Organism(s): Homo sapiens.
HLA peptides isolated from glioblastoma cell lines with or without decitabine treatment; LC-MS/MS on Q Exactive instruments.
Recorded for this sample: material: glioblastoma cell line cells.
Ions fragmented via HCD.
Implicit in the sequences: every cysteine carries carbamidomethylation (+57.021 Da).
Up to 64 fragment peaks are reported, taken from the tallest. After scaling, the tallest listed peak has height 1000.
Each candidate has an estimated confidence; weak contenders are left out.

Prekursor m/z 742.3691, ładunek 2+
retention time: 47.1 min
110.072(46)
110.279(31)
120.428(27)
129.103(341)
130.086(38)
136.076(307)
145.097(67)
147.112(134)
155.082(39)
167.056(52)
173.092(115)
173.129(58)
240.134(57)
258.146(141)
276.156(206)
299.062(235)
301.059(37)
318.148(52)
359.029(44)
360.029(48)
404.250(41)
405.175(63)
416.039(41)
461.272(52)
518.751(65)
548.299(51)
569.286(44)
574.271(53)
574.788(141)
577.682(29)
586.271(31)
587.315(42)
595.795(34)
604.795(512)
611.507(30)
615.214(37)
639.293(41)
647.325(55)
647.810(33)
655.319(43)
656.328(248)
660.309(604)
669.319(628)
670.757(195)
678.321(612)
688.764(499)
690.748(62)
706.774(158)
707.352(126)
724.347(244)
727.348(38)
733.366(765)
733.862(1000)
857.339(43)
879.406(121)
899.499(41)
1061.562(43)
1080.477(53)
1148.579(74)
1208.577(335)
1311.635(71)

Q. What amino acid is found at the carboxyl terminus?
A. Lysine, i.e. K.

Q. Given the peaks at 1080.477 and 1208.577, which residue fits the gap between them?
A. A difference of 128.100 is observed; it matches lysine (K), residue mass 128.095.

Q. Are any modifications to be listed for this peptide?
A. No reportable modification.

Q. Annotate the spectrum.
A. y1 +K 147.112; y2 +E 276.156; y3 +K 404.250; y4 +G 461.272; y5 +S 548.299; y9 1061.562; y10 +S 1148.579; y10^2+ 574.788; y11 +Y 1311.635; y11^2+ 656.328; b2 +AT 173.092; b7 879.406; b10 +GSG 1080.477; b11 +K 1208.577; b11^2+ 604.795; b12^2+ +E 669.319; y1-18 129.103; y1-17 130.086; y2-18 258.146; y6-18 587.315; y11-18^2+ 647.325; y11-17^2+ 647.810; b2-18 155.082; b3-18 318.148; b4-18 405.175; b6-18 724.347; b11-18^2+ 595.795; b12-18^2+ 660.309; a2 145.097; precursor-18^2+ 733.366; precursor-17^2+ 733.862; immonium H 110.072; immonium Y 136.076

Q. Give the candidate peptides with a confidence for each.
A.
1. ATYSYRHGSGKEK: 99%

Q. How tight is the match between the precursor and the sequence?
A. The m/z should be 742.3680 in theory, so the error is +1.4 ppm.

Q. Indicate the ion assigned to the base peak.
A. m/z 733.862 is precursor-17^2+: the whole peptide after loss of ammonia.

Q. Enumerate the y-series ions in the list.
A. y1, y2, y3, y4, y5, y9, y10 and y11.

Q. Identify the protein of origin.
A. Chromatin accessibility complex protein 1 (CHRAC1, Q9NRG0), residues 57 to 69.